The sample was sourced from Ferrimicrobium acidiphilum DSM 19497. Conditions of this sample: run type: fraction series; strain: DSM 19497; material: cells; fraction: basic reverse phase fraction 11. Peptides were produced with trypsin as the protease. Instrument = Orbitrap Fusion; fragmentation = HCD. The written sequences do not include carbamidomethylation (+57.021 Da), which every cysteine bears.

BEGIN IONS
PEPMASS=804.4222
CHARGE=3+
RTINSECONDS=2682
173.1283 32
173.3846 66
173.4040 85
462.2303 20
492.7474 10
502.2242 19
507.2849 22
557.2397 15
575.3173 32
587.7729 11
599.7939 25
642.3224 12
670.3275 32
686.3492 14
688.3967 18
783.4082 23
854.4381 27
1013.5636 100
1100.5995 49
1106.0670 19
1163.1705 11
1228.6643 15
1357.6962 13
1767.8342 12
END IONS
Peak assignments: 462.2303 = y(4) | 575.3173 = y(5) | 688.3967 = y(6) | 1013.5636 = y(9) | 507.2849 = y(9)^2 | 1100.5995 = y(10) | 1228.6643 = y(11) | 1357.6962 = y(12) | 1106.0670 = y(20)^2 | 173.1283 = a(2) | 557.2397 = PEAMQ internal | 670.3275 = PEAMQI internal
Proposed peptide: TVPEAMQILAEQSPDLILTDAR (prob. 0.90)
Modifications: none
Chemical formula: C104H175N27O36S
Calculated monoisotopic mass: 2410.2414 Da
Error: +1.4 ppm
Bond coverage: 8 of 21
Protein's organism: Ferrimicrobium acidiphilum
Observed mass: 2410.245 Da
Order taken from the database: T1-V2, P3-A10, P14-L16, T19-R22